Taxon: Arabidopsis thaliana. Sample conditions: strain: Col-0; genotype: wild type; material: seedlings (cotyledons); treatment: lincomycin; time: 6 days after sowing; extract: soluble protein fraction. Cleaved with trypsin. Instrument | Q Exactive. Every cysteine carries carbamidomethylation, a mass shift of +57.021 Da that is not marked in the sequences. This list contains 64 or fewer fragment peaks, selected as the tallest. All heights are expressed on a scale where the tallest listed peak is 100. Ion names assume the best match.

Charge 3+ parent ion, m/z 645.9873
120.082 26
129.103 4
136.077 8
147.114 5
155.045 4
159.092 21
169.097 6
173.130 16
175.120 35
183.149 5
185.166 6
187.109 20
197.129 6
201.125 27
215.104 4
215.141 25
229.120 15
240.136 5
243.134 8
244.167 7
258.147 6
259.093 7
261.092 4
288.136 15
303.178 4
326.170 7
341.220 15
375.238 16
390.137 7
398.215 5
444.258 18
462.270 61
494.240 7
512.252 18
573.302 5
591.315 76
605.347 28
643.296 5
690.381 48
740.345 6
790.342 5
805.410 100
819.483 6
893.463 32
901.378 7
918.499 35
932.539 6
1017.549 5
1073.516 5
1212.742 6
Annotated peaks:
159.09 Imm-W
173.13 internal SL-CO
175.12 y1
187.11 internal DV-CO
201.13 internal SL
215.10 internal DV
215.14 a2
229.12 internal EV
243.13 b2
259.09 internal EE
261.09 internal ME
288.14 internal TW
326.17 b3-H2O
375.24 y3
390.14 internal MEE
444.26 y4-H2O
462.27 y4
512.25 b4-H2O
573.30 y5-H2O
591.32 y5
643.30 b5-H2O
690.38 y6
790.34 b6
805.41 y7
901.38 b7-H2O
918.50 y8
1017.55 y9
Candidate: ELTWMEEVLDVESSLR
Posterior probability: 99%
Modified residues: none; Chemical formula: C84H134N20O30S; Calculated mass: 1934.9295 Da; Explained intensity: 74%; Cleavages seen: 10 of 15